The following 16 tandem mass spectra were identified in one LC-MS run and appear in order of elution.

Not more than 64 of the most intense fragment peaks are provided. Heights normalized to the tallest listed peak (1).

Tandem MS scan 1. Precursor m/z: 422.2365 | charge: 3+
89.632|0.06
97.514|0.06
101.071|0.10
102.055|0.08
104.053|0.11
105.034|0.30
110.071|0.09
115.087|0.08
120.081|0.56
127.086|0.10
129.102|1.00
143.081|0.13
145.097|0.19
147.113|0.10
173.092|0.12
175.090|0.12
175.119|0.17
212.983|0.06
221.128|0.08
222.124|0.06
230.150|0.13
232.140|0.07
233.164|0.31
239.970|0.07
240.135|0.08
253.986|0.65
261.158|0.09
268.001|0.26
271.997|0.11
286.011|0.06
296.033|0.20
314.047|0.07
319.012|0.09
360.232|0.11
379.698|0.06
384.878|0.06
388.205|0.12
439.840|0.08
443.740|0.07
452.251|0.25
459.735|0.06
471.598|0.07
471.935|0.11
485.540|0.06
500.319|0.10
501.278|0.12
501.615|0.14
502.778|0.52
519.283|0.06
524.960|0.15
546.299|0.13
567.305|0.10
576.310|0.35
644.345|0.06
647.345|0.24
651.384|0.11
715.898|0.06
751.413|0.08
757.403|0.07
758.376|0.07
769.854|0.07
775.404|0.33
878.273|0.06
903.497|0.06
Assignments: 175.12 = y1 +R | 232.14 = y2 +G | 360.23 = y3 +K | 546.30 = y5 +GE | 647.35 = y6 +T | 775.40 = y7 +Q | 388.21 = y7^2 | 903.50 = y8 +K | 452.25 = y8^2 | 502.78 = y9^2 +T | 576.31 = y10^2 +F | 261.16 = b2 +LF | 757.40 = y7-H2O | 758.38 = y7-NH3 | 379.70 = y7-NH3^2 | 443.74 = y8-NH3^2 | 567.31 = y10-H2O^2 | 233.16 = a2 | 101.07 = immonium Q | 102.06 = immonium E | 120.08 = immonium F
Ranked matches:
1. LFTKQTGEKGR - 99%

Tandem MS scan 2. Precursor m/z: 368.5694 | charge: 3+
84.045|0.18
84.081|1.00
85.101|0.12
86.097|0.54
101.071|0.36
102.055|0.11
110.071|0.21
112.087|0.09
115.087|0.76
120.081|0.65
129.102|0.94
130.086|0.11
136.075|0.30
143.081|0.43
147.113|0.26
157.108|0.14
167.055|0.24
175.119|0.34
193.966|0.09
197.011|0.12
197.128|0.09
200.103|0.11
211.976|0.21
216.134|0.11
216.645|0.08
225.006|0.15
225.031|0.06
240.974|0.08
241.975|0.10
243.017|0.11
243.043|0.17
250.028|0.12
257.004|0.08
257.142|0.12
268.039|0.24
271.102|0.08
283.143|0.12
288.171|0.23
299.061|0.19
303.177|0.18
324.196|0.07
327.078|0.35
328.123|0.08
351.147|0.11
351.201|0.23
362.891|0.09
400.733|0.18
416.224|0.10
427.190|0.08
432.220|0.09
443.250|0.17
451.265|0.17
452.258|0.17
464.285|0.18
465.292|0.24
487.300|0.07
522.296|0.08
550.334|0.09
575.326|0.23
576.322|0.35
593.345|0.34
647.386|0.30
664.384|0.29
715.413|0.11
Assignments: 175.12 = y1 +R | 451.27 = y3 +YL | 550.33 = y4 +V | 647.39 = y5 +P | 324.20 = y5^2 | 465.29 = b8^2 | 157.11 = y1-H2O | 362.89 = parent-NH3^3 | 84.08 = immonium K-NH3 | 86.10 = immonium L/I | 112.09 = immonium R-NH3 | 136.08 = immonium Y
Ranked matches:
1. KLSKPVYLR - 95%

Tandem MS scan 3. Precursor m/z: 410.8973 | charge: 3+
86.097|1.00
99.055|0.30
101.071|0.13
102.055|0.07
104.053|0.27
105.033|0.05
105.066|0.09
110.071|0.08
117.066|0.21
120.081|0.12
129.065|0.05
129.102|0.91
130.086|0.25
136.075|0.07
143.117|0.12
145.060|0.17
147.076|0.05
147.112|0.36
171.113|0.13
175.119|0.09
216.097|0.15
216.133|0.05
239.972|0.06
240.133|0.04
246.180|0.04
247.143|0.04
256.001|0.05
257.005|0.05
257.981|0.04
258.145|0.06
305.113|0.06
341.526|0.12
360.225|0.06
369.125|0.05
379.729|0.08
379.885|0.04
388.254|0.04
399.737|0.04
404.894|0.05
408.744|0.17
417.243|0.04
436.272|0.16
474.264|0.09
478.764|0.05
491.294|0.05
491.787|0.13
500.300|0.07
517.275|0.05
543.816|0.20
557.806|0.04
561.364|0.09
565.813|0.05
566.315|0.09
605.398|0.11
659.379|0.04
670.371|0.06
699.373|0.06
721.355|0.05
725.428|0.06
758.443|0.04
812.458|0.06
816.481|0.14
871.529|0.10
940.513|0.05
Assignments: 147.11 = y1 +K | 388.25 = y3 +IQ | 659.38 = y5 +RD | 758.44 = y6 +V | 379.73 = y6^2 | 871.53 = y7 +L | 436.27 = y7^2 | 500.30 = y8^2 +Q | 543.82 = y9^2 +S | 145.06 = b2 +GS | 478.76 = b9^2 | 129.10 = y1-H2O | 130.09 = y1-NH3 | 258.15 = y2-NH3 | 491.29 = y8-H2O^2 | 491.79 = y8-NH3^2 | 117.07 = a2 | 404.89 = parent-H2O^3 | 216.10 = int(SQ) | 86.10 = immonium L/I | 101.07 = immonium Q
Ranked matches:
1. GSSQLVRDIQK - 99%

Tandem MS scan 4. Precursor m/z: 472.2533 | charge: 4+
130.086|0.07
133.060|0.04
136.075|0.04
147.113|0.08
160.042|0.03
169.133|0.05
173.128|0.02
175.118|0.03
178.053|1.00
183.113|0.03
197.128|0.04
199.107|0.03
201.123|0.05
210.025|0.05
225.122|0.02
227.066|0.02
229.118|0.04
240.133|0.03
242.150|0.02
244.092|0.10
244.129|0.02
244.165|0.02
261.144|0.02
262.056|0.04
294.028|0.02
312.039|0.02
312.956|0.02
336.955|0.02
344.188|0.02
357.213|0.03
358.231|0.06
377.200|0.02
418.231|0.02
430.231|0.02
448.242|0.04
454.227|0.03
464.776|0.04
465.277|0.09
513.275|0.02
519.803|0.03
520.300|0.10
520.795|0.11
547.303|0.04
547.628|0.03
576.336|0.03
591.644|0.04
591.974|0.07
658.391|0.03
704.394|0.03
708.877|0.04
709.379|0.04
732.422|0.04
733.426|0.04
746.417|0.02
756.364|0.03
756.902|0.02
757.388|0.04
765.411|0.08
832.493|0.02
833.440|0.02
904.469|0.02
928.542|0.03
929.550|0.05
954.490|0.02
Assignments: 147.11 = y1 +K | 377.20 = y3 +TE | 448.24 = y4 +A | 576.34 = y5 +K | 704.39 = y6 +Q | 833.44 = y7 +E | 904.47 = y8 +A | 708.88 = y12^2 | 765.41 = y13^2 +L | 591.64 = y15^3 +DQ | 229.12 = b2 +ID | 130.09 = y1-NH3 | 430.23 = y4-H2O | 344.19 = y6-NH3^2 | 756.90 = y13-NH3^2 | 201.12 = a2 | 591.97 = y15^3 iso1 | 709.38 = y12^2 iso1
Ranked matches:
1. IDQLNRELAEQKATEK - 99%
Another precursor seems to contribute: GGEIQPVSVKVGDK [z=3] - 244.09 = b3 | 418.23 = y4 | 732.42 = y7 | 928.54 = y9

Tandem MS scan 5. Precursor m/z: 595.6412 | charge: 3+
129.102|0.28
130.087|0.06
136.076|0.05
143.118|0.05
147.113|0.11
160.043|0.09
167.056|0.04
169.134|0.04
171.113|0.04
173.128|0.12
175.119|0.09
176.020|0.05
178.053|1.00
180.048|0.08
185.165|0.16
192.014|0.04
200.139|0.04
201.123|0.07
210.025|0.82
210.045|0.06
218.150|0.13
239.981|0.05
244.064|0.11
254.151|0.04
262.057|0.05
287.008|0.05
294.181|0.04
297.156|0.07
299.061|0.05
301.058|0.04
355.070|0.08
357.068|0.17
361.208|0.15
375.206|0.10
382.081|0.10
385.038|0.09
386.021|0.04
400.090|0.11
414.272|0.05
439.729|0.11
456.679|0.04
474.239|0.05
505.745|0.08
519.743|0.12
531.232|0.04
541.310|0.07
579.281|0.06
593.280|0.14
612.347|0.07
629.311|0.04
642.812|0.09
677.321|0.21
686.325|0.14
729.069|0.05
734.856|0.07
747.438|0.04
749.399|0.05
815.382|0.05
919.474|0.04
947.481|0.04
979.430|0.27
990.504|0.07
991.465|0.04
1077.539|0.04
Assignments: 147.11 = y1 +K | 218.15 = y2 +A | 414.27 = y4 +PV | 747.44 = y7 +FVS | 541.31 = b5 | 612.35 = b6 +A | 749.40 = b7 +H | 375.21 = b7^2 | 439.73 = b8^2 +E | 519.74 = b9^2 +C[Carbamidomethyl] | 593.28 = b10^2 +F | 642.81 = b11^2 +V | 686.33 = b12^2 +S | 734.86 = b13^2 +P | 129.10 = y1-H2O | 130.09 = y1-NH3 | 200.14 = y2-H2O | 201.12 = y2-NH3 | 677.32 = b12-H2O^2 | 185.17 = a2
Ranked matches:
1. LVRGDAHEC[Carbamidomethyl]FVSPVAK - 99%

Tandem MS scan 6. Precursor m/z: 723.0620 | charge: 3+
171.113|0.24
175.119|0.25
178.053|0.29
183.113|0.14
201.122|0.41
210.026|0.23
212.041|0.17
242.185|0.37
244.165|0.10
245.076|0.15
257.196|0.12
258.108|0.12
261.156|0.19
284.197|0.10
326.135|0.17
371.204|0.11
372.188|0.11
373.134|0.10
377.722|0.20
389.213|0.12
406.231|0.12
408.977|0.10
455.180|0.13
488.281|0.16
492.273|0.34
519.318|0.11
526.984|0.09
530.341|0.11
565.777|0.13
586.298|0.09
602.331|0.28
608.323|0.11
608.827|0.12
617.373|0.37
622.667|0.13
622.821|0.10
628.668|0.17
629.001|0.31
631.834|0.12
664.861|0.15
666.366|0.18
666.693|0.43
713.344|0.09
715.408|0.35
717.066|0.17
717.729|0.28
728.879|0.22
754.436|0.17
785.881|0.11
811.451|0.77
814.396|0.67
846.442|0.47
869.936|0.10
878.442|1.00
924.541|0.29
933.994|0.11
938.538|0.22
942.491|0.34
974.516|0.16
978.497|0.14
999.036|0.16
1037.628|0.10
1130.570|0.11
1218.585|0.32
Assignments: 175.12 = y1 +R | 530.34 = y4 +KNI | 617.37 = y5 +S | 754.44 = y6 +H | 377.72 = y6^2 | 811.45 = y7 +G | 406.23 = y7^2 | 924.54 = y8 +L | 1037.63 = y9 +L | 519.32 = y9^2 | 785.88 = y13^2 | 814.40 = y14^2 +G | 878.44 = y15^2 +K | 942.49 = y16^2 +K | 628.67 = y16^3 | 999.04 = y17^2 +L | 171.11 = b2 +GI | 284.20 = b3 +L | 1130.57 = b10 | 565.78 = b10^2 | 869.94 = y15-NH3^2 | 933.99 = y16-NH3^2 | 717.07 = parent-H2O^3 | 242.19 = int(LK) | 245.08 = int(DE) | 257.20 = int(KK) | 629.00 = y16^3 iso1
Ranked matches:
1. GILKKGDEC[Carbamidomethyl]ELLGHSKNIR - 99%
Another precursor seems to contribute: EVDEQMLNVQNK [z=2] - 261.16 = y2 | 389.21 = y3 | 488.28 = y4 | 602.33 = y5 | 715.41 = y6 | 974.52 = y8 | 1218.59 = y10

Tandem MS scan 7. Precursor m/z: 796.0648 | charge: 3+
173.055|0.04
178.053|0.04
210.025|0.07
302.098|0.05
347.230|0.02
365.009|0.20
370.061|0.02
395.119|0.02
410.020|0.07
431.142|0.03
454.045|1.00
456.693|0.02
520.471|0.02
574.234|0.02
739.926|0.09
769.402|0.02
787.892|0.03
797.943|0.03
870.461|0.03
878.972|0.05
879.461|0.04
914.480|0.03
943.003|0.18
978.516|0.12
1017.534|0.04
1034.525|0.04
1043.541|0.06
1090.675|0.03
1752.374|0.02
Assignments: 739.93 = y14^2 | 878.97 = y16^2 +YD | 914.48 = y17^2 +A | 943.00 = y18^2 +G | 978.52 = y19^2 +A | 173.06 = b2 +DG | 302.10 = b3 +E | 431.14 = b4 +E | 347.23 = y6-H2O^2 | 870.46 = y16-NH3^2 | 1034.53 = y20-NH3^2
Ranked matches:
1. DGEEAGAYDGPRTADGIVSHLKK - 90%

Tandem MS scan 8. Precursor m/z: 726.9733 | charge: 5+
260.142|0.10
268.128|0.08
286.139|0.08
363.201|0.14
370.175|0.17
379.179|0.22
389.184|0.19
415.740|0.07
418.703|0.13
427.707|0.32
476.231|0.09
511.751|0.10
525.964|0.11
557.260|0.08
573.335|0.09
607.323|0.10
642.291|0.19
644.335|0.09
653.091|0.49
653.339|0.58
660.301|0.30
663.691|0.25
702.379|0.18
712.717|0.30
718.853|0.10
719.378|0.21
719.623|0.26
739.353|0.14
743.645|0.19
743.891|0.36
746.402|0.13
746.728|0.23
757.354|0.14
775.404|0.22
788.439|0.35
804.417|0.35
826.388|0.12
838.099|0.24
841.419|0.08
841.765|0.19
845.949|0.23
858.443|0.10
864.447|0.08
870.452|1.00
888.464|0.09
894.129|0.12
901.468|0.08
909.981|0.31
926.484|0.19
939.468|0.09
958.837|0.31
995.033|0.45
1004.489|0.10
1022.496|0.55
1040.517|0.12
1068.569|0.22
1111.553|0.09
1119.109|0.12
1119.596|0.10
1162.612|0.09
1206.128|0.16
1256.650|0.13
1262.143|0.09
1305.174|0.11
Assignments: 573.34 = y5 | 702.38 = y6 +E | 415.74 = y7^2 +K | 788.44 = y14^2 | 525.96 = y14^3 | 845.95 = y15^2 +D | 909.98 = y16^2 +Q | 995.03 = y18^2 +GL | 663.69 = y18^3 | 1068.57 = y19^2 +F | 712.72 = y19^3 | 746.40 = y20^3 +T | 1162.61 = y21^2 +S | 775.40 = y21^3 | 1206.13 = y22^2 +S | 804.42 = y22^3 | 1256.65 = y23^2 +T | 838.10 = y23^3 | 1305.17 = y24^2 +P | 870.45 = y24^3 | 894.13 = y25^3 +A | 926.48 = y26^3 +P | 958.84 = y27^3 +P | 260.14 = b2 +MK | 389.18 = b3 +E | 660.30 = b6 +PSS | 757.35 = b7 +P | 379.18 = b7^2 | 427.71 = b8^2 +P | 476.23 = b9^2 +P | 1022.50 = b10 +A | 511.75 = b10^2 | 901.47 = y16-NH3^2 | 642.29 = b6-H2O | 370.18 = b7-H2O^2 | 418.70 = b8-H2O^2 | 1004.49 = b10-H2O | 268.13 = int(PTS-H2O) | 286.14 = int(PTS) | 363.20 = int(PPPA)
Ranked matches:
1. MKEPSSPPPAPTSSTFGLQDGNLRAPHKESTLPR - 99%

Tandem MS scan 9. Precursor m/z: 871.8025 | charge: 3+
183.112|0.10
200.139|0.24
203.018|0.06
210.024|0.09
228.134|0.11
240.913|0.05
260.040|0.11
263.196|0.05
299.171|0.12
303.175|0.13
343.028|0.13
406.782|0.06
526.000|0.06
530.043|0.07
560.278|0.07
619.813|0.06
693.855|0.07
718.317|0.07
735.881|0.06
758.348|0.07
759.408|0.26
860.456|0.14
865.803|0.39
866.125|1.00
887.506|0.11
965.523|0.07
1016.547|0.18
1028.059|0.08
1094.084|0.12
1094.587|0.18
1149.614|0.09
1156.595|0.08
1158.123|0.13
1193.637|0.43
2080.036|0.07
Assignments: 303.18 = y2 +QR | 560.28 = y4 +QE | 759.41 = y6 +AK | 887.51 = y7 +K | 1016.55 = y8 +E | 965.52 = y16^2 | 1094.08 = y18^2 +QE | 1158.12 = y19^2 +Q | 1193.64 = y20^2 +A | 228.13 = b2 +QV | 299.17 = b3 +A | 619.81 = b11^2 | 1149.61 = y19-NH3^2 | 200.14 = a2 | 865.80 = parent-H2O^3 | 866.13 = parent-NH3^3 | 1094.59 = y18^2 iso1
Ranked matches:
1. QVAQQEAQRAQFLVEKAKQEQR - 90%

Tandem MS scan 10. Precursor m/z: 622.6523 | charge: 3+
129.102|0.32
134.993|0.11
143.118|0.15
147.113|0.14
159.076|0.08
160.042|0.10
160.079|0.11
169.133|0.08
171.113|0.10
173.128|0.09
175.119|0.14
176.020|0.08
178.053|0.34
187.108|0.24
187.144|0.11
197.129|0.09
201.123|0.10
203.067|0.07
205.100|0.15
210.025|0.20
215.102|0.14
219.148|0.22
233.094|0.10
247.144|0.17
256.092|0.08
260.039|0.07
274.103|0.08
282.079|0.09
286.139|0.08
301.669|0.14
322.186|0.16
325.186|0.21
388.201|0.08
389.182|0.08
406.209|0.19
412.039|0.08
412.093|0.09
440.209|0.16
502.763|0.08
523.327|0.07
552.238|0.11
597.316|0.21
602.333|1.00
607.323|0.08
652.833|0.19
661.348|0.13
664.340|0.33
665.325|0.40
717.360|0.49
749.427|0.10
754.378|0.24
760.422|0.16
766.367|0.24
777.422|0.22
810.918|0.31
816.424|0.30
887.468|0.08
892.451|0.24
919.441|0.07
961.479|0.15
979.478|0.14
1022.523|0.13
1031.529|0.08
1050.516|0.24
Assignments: 147.11 = y1 +K | 406.21 = y3 +QM | 602.33 = y5 +PV | 301.67 = y5^2 | 717.36 = y6 +D | 816.42 = y7 +V | 887.47 = y8 +A | 607.32 = b5 | 664.34 = b6 +G | 777.42 = b7 +L | 892.45 = b8 +D | 979.48 = b9 +S | 1050.52 = b10 +A | 129.10 = y1-H2O | 389.18 = y3-NH3 | 388.20 = b3-NH3 | 961.48 = b9-H2O | 749.43 = a7 | 1022.52 = a10 | 256.09 = int(DSA-H2O) | 274.10 = int(DSA) | 286.14 = int(GLD) | 325.19 = int(PVQ)
Ranked matches:
1. FRTTTGLDSAVDPVQMK - 99%

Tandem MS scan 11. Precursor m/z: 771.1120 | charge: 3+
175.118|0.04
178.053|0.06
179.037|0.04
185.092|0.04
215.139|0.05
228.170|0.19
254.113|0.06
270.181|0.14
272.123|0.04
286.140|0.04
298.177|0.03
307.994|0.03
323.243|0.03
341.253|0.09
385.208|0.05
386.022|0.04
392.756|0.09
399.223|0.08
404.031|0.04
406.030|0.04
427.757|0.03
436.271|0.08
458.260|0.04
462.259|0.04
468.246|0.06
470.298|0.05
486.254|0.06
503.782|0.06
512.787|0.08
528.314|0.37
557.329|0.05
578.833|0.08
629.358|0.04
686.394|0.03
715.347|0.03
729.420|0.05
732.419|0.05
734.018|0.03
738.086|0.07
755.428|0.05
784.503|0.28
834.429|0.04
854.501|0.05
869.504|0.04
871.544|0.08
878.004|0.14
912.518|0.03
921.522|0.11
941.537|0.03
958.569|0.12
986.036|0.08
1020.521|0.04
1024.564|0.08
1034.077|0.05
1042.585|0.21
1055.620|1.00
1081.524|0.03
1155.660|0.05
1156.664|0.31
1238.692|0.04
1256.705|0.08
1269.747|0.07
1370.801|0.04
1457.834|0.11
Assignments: 175.12 = y1 +R | 784.50 = y7 | 392.76 = y7^2 | 871.54 = y8 +S | 436.27 = y8^2 | 958.57 = y9 +S | 1055.62 = y10 +P | 528.31 = y10^2 | 1156.66 = y11 +T | 578.83 = y11^2 | 1269.75 = y12 +L | 1370.80 = y13 +T | 1457.83 = y14 +S | 729.42 = y14^2 | 878.00 = y17^2 +PTV | 921.52 = y18^2 +S | 986.04 = y19^2 +E | 738.09 = y21^3 +KL | 228.17 = b2 +VK | 341.25 = b3 +L | 470.30 = b4 +E | 557.33 = b5 +S | 755.43 = b7 +PT | 854.50 = b8 +V | 427.76 = b8^2 | 941.54 = b9 +S | 1042.59 = b10 +T | 1155.66 = b11 +L | 1256.71 = b12 +T | 912.52 = y18-H2O^2 | 1034.08 = y20-NH3^2 | 323.24 = b3-H2O | 462.26 = b9-H2O^2 | 1024.56 = b10-H2O | 512.79 = b10-H2O^2 | 1238.69 = b12-H2O | 185.09 = int(SP) | 215.14 = int(TL) | 254.11 = int(PSS-H2O) | 272.12 = int(PSS) | 286.14 = int(SPT) | 298.18 = int(PTV) | 385.21 = int(SPTV) | 399.22 = int(LTPS) | 458.26 = int(KLES) | 486.25 = int(PTVST)
Ranked matches:
1. VKLESPTVSTLTPSSPGKLLTR - 99%

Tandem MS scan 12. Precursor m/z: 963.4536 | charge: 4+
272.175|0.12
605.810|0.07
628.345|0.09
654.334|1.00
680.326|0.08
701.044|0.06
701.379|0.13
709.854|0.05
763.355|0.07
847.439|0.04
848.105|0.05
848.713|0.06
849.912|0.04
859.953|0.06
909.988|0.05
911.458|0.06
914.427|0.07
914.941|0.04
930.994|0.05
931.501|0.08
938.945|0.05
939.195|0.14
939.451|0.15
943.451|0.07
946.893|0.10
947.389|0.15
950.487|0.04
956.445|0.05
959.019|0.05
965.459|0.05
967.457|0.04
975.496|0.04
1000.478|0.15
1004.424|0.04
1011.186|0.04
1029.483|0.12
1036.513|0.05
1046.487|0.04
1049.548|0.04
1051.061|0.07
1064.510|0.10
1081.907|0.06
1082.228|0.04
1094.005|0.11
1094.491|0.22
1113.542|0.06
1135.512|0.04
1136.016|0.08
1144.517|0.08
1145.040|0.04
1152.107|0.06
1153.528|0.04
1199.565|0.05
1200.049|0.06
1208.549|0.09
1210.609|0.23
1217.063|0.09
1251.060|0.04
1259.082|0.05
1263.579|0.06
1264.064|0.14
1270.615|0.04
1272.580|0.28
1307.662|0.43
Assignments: 628.35 = y5 | 943.45 = y8 +GEE | 1000.48 = y9 +G | 1210.61 = y11 +PL | 605.81 = y11^2 | 1307.66 = y12 +P | 654.33 = y12^2 | 1270.62 = b10 | 849.91 = b14^2 | 914.43 = b15^2 +E | 1029.48 = b17^2 +TE | 1094.01 = b18^2 +E | 1144.52 = b19^2 +T | 763.36 = b19^3 | 1208.55 = b20^2 +Q | 1272.58 = b21^2 +Q | 848.71 = b21^3 | 709.85 = y13-NH3^2 | 956.45 = b16-NH3^2 | 1135.51 = b19-H2O^2 | 1136.02 = b19-NH3^2 | 1200.05 = b20-NH3^2 | 1263.58 = b21-H2O^2 | 1264.06 = b21-NH3^2 | 272.18 = a2
Ranked matches:
1. WIDAQREKQDLGEEETEETQQPPLGGEEPTWPK - 90%

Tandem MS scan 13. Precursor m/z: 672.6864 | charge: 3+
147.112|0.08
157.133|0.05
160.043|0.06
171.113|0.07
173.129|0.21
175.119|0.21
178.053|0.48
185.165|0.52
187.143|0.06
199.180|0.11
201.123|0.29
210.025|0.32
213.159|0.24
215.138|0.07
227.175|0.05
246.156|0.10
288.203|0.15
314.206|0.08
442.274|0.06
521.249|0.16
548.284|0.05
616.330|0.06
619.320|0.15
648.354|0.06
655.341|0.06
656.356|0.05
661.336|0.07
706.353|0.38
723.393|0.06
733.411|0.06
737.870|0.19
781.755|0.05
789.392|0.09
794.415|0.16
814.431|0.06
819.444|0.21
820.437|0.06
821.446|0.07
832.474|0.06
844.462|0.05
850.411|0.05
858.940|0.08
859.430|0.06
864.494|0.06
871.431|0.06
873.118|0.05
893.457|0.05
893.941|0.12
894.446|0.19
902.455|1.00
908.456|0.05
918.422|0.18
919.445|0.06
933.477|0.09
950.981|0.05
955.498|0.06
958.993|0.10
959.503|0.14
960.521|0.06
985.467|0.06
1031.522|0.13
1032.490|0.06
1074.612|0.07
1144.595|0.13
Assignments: 175.12 = y1 +R | 288.20 = y2 +I | 548.28 = y4 +ME | 619.32 = y5 +A | 706.35 = y6 +S | 819.44 = y7 +L | 933.48 = y8 +N | 737.87 = y13^2 | 794.42 = y14^2 +L | 858.94 = y15^2 +E | 902.46 = y16^2 +S | 958.99 = y17^2 +L | 213.16 = b2 +VL | 850.41 = y15-NH3^2 | 893.46 = y16-H2O^2 | 893.94 = y16-NH3^2 | 185.17 = a2 | 171.11 = int(LG) | 173.13 = int(LS-CO) | 201.12 = int(LS) | 894.45 = y16-NH3^2 iso1 | 959.50 = y17^2 iso1
Ranked matches:
1. VLSELGREAQNLSAMEIR - 90%

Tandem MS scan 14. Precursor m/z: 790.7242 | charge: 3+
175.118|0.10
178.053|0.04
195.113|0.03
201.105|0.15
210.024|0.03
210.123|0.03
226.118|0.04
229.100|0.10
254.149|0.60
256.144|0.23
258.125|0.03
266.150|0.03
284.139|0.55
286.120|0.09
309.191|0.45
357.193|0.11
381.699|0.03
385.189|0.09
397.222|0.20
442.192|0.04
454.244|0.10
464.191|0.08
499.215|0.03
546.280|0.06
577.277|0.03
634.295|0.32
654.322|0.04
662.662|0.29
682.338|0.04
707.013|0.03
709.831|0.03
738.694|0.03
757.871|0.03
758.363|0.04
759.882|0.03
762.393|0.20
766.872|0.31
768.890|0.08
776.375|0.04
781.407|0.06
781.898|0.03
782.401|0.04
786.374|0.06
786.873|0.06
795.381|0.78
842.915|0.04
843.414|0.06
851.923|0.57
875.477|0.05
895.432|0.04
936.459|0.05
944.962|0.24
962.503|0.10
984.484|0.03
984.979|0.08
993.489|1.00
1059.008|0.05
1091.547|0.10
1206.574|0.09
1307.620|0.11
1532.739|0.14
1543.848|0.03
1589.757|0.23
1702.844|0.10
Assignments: 175.12 = y1 +R | 464.19 = y3 +C[Carbamidomethyl]E | 577.28 = y4 +L | 634.30 = y5 +G | 762.39 = y6 +K | 381.70 = y6^2 | 875.48 = y7 +I | 962.50 = y8 +S | 1091.55 = y9 +E | 546.28 = y9^2 | 1206.57 = y10 +D | 1307.62 = y11 +T | 654.32 = y11^2 | 1532.74 = y13 +PQ | 766.87 = y13^2 | 1589.76 = y14 +G | 795.38 = y14^2 | 1702.84 = y15 +L | 851.92 = y15^2 | 944.96 = y16^2 +W | 993.49 = y17^2 +P | 1059.01 = y18^2 +M | 738.69 = y19^3 +P | 254.15 = b3 +VGP | 385.19 = b4 +M | 781.41 = b7 +PWL | 709.83 = y12-NH3^2 | 757.87 = y13-H2O^2 | 758.36 = y13-NH3^2 | 786.37 = y14-H2O^2 | 786.87 = y14-NH3^2 | 842.92 = y15-H2O^2 | 843.41 = y15-NH3^2 | 936.46 = y16-NH3^2 | 984.48 = y17-H2O^2 | 984.98 = y17-NH3^2 | 357.19 = a4 | 201.11 = int(PM-CO) | 226.12 = int(PQ) | 229.10 = int(PM) | 256.14 = int(PW-CO) | 284.14 = int(PW) | 286.12 = int(GPM) | 397.22 = int(PWL) | 442.19 = int(PQTD) | 454.24 = int(PWLG) | 682.34 = int(PMPWLG)
Ranked matches:
1. VGPMPWLGPQTDESIKGLC[Carbamidomethyl]ER - 99%

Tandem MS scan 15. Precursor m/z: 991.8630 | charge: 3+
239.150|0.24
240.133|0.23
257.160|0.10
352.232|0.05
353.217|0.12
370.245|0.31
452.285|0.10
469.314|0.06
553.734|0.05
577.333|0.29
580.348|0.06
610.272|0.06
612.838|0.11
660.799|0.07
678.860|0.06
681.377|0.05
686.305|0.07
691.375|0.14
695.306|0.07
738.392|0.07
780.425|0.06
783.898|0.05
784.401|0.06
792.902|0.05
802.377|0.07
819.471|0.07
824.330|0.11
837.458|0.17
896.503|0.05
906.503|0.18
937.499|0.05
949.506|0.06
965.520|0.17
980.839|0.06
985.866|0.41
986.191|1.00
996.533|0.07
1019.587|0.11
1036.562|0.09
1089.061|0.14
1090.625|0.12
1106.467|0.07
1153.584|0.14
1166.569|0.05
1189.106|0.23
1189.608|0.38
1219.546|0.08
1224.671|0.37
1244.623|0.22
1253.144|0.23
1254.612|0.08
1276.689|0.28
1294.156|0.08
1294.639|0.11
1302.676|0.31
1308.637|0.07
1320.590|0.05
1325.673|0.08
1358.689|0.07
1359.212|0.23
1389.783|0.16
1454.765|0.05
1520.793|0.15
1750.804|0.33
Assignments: 577.33 = y5 | 691.38 = y6 +N | 819.47 = y7 +K | 906.50 = y8 +S | 1019.59 = y9 +L | 1090.63 = y10 +A | 1276.69 = y12 +GE | 1389.78 = y13 +L | 1520.79 = y14 +M | 1089.06 = y21^2 | 1153.58 = y22^2 +E | 1189.11 = y23^2 +A | 1253.14 = y24^2 +Q | 1302.68 = y25^2 +V | 1359.21 = y26^2 +I | 257.16 = b2 +QK | 370.25 = b3 +I | 469.31 = b4 +V | 1325.67 = b13 | 792.90 = b15^2 +KM | 1244.62 = y24-NH3^2 | 1294.16 = y25-NH3^2 | 239.15 = b2-H2O | 240.13 = b2-NH3 | 352.23 = b3-H2O | 353.22 = b3-NH3 | 452.29 = b4-NH3 | 580.35 = b5-NH3 | 780.43 = b7-NH3 | 1166.57 = b11-NH3 | 1308.64 = b13-NH3 | 783.90 = b15-H2O^2 | 784.40 = b15-NH3^2 | 985.87 = parent-H2O^3 | 986.19 = parent-NH3^3 | 1189.61 = y23^2 iso1
Ranked matches:
1. QKIVQAEGEAEAAKMLGEALSKNPGYIK - 99%
Another precursor seems to contribute: SGRFSC[Carbamidomethyl]EPAGGLTSLTEPPKGPGFGVQAGL [z=3] - 824.33 = b7 | 1106.47 = b11 | 1219.55 = b12 | 1224.67 = y13 | 1320.59 = b13 | 1454.77 = y15 | 1750.80 = b17

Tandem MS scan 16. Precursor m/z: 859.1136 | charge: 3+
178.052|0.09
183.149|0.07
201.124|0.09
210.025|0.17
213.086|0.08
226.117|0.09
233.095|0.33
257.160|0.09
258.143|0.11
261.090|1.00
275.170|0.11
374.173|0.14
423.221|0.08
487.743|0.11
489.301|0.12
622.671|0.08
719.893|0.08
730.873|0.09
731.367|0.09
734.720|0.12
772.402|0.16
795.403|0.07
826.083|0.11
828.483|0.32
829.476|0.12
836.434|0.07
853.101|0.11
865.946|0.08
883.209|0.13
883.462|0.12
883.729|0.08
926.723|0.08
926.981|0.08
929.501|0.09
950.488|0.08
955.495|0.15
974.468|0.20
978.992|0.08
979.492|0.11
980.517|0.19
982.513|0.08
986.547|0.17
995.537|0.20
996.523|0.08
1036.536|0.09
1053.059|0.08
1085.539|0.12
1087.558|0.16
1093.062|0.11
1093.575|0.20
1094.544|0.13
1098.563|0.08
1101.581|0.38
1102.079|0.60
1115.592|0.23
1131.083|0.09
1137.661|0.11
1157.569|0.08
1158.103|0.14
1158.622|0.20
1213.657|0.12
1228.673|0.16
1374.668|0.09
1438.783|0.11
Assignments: 275.17 = y2 +QK | 489.30 = y4 +TI | 828.48 = y7 +PLE | 986.55 = y9 +GT | 1115.59 = y10 +E | 1228.67 = y11 +I | 995.54 = y16^2 | 1053.06 = y17^2 +D | 1101.58 = y18^2 +P | 734.72 = y18^3 | 261.09 = b2 +ME | 374.17 = b3 +L | 730.87 = b11^2 | 979.49 = b16^2 | 1094.54 = b18^2 +ET | 257.16 = y2-H2O | 258.14 = y2-NH3 | 1098.56 = y10-NH3 | 1093.06 = y18-NH3^2 | 1085.54 = b18-H2O^2 | 233.10 = a2 | 853.10 = parent-H2O^3 | 213.09 = int(PD) | 1102.08 = y18^2 iso1
Ranked matches:
1. MELPDYRQWKIEGTPLETIQK - 99%

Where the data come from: Species listed for the study: Homo sapiens and Mus musculus. Cleaved with trypsin. Instrument of acquisition: Q Exactive.